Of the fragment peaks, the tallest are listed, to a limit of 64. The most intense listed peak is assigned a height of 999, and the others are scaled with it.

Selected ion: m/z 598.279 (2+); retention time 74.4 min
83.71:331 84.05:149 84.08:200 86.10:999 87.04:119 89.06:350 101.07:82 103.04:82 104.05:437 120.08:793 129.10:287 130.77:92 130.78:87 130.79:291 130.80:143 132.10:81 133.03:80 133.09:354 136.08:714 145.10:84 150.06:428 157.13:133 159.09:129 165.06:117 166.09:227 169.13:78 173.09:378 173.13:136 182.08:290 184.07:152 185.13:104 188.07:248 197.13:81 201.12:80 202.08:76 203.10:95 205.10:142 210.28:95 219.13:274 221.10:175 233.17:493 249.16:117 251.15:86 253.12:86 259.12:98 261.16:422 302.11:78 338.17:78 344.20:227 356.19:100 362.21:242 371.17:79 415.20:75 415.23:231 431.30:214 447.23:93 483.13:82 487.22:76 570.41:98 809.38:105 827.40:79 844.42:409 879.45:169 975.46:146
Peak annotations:
- y1+, 150.06
- y2+, 221.10
- b2+, 261.16
- b4+, 447.23
- b8+, 844.42
- b9+, 975.46
- b8-NH3+, 827.40
- a2+, 233.17
- immonium L/I, 86.10
- immonium M, 104.05
- immonium F, 120.08
Shortlist: {"FLADPVSNMAM": 0.99}
Modifications: none
Molecular formula: C52H82N12O16S2
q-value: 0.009
Neutral mass: 1194.543 Da
Order not shown by the fragments: F1-L2, A3-D4, P5-N8

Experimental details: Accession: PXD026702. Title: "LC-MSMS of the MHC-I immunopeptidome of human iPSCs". The sample was taken from Homo sapiens. Experimental condition: strain: Fibro-iPSC; material: cells; treatment: interferon gamma; dose: 40 ng/mL; time: 72 hours; extract: MHC class I immunoprecipitation (W6/32). No enzymatic digestion preceded the measurement of these peptides. The instrument used was Q Exactive HF.